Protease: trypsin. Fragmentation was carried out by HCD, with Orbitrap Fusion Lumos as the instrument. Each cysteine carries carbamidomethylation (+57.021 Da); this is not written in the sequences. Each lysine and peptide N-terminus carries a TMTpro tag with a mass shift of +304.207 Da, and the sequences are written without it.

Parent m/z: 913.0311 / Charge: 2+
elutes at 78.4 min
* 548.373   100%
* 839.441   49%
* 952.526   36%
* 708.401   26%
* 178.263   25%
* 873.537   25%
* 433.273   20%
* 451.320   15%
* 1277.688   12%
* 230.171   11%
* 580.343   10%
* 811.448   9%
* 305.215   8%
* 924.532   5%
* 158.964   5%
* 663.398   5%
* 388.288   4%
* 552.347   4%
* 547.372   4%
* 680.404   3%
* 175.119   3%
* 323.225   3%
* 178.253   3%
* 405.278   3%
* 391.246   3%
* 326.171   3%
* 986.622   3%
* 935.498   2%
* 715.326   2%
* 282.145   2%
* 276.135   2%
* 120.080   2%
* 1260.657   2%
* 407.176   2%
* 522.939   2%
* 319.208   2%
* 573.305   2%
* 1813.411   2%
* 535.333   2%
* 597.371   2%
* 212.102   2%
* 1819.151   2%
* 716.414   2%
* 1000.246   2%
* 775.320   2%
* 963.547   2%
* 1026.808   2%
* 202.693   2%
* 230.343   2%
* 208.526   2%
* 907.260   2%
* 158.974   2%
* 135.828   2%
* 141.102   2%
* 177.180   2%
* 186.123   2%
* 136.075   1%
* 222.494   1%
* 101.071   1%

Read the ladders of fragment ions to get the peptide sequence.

The precursor ion at m/z 913.0311 carries charge 2+, so its neutral mass is 1824.048 Da.

y-ion series, C-terminus onward, starting at 19.018 (water plus a proton):
y1 451.320: +432.302 = K(+304.21)
y2 548.373: +97.053 = P
y3 663.398: +115.025 = D
y5 873.537: +210.139 = a gap (could be L/I + P, in either order)
y6 986.622: +113.085 = L/I
The last y ion falls 838.43 short of MH+, which corresponds to a gap (residues unknown)

For the b series, read from the N-terminus and start from a proton (1.007):
b1 433.273: +432.266 = Q with the terminal +304.21
b2 580.343: +147.070 = F
b3 708.401: +128.058 = Q
b4 839.441: +131.040 = M
b5 952.526: +113.085 = L/I
b 1277.688: +325.162 = a gap (residues unknown)
How far from the last b ion to MH+ minus water? 529.36 = a gap (could be K(+304.21) + P, in either order)

These singly charged ions give only part of the sequence: QFQML[210.139 Da]DPK. Read L as L or I.

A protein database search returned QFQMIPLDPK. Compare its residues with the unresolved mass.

210.139 = PL (calculated 210.137)
Whole peptide: calculated 1824.046 Da, measured 1824.048.

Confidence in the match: 99%
Fragment annotation:
- y_1, 451.320
- y_2, 548.373
- y_3, 663.398
- y_5, 873.537
- y_6, 986.622
- b_1, 433.273
- b_2, 580.343
- b_3, 708.401
- b_4, 839.441
- b_5, 952.526
- b_8, 1277.688
- b_5-NH3, 935.498
- b_8-NH3, 1260.657
- a_1, 405.278
- a_2, 552.347
- a_3, 680.404
- a_4, 811.448
- a_5, 924.532
- internal FQ, 276.135
- internal PLD, 326.171
- internal FQM, 407.176
- imm(Q), 101.071
- imm(F), 120.080
- intact tag, 305.215